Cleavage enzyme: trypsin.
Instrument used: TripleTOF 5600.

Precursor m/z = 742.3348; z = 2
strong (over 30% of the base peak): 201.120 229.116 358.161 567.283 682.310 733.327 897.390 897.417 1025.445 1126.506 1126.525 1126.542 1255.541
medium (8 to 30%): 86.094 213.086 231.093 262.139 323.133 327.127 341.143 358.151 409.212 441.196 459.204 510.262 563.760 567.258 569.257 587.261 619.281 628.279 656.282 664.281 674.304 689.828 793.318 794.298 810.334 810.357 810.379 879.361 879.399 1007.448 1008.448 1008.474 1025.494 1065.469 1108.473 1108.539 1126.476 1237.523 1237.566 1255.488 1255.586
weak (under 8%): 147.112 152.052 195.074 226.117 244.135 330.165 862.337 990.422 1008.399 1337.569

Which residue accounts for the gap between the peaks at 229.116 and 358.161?
The gap is 129.045, which matches glutamate (E), residue mass 129.043.

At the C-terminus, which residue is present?
Residue: lysine (K).

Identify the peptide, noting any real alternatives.
* DLETQSQDGTFDK (prob. 0.99)

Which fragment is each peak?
[(147.112, "y1+"), (262.139, "y2+"), (409.212, "y3+"), (510.262, "y4+"), (567.283, "y5+"), (682.310, "y6+"), (810.357, "y7+"), (897.390, "y8+"), (1025.445, "y9+"), (1126.506, "y10+"), (563.760, "y10++"), (1255.541, "y11+"), (628.279, "y11++"), (229.116, "b2+"), (358.161, "b3+"), (459.204, "b4+"), (587.261, "b5+"), (674.304, "b6+"), (1337.569, "b12+"), (664.281, "y6-H2O+"), (879.399, "y8-H2O+"), (1007.448, "y9-H2O+"), (1108.473, "y10-H2O+"), (1237.523, "y11-H2O+"), (619.281, "y11-H2O++"), (441.196, "b4-H2O+"), (569.257, "b5-H2O+"), (656.282, "b6-H2O+"), (201.120, "a2+"), (330.165, "a3+"), (733.327, "p-H2O++"), (86.094, "imm. L/I")]

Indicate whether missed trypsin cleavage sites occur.
No missed cleavages.